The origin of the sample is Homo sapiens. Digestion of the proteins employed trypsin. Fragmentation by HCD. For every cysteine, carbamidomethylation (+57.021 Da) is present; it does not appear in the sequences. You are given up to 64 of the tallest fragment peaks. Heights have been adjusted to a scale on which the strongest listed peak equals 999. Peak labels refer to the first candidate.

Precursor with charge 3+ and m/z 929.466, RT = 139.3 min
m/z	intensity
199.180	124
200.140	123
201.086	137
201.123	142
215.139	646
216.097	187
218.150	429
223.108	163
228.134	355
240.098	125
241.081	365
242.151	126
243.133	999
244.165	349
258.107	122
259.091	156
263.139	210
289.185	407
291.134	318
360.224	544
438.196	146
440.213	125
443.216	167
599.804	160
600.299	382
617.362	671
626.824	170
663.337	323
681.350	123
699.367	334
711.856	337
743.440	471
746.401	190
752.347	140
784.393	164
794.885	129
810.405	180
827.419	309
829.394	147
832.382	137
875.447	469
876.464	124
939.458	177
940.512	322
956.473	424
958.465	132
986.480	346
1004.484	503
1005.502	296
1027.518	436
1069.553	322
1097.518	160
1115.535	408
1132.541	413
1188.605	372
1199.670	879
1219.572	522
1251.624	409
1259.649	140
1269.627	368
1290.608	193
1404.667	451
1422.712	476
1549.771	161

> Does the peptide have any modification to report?
No reportable modification.

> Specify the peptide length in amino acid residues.
Residues: 26.

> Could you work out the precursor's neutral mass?
Neutral mass: 2785.376 Da; formula: (m/z − 1.00728) × 3.

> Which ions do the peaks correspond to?
218.150 → y2 +AK
289.185 → y3 +A
360.224 → y4 +A
617.362 → y7 +GSL
746.401 → y8 +E
875.447 → y9 +E
1004.484 → y10 +E
1132.541 → y11 +Q
1219.572 → y12 +S
1290.608 → y13 +A
1404.667 → y14 +N
794.885 → y16^2 +AL
243.133 → b2 +LE
443.216 → b4 +AE
699.367 → b6 +KQ
827.419 → b7 +Q
940.512 → b8 +L
1069.553 → b9 +E
599.804 → b10^2 +E
1269.627 → b11 +A
784.393 → b14^2 +LNA
956.473 → b17^2 +SQE
200.140 → y2-H2O
201.123 → y2-NH3
986.480 → y10-H2O
1115.535 → y11-NH3
681.350 → b6-H2O
810.405 → b7-NH3
1251.624 → b11-H2O
1549.771 → b14-H2O
215.139 → a2
201.086 → EA internal
216.097 → SQ internal
228.134 → LN internal
240.098 → QE-H2O internal
241.081 → EE-H2O internal
242.151 → QL internal
258.107 → QE internal
259.091 → EE internal

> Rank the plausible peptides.
LEAEKQQLEEALNASQEEEGSLAAAK
P(correct): 99%

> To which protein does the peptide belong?
Cingulin (CGN, Q9P2M7), residues 770 to 795.

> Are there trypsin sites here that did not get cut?
1 skipped, after K5.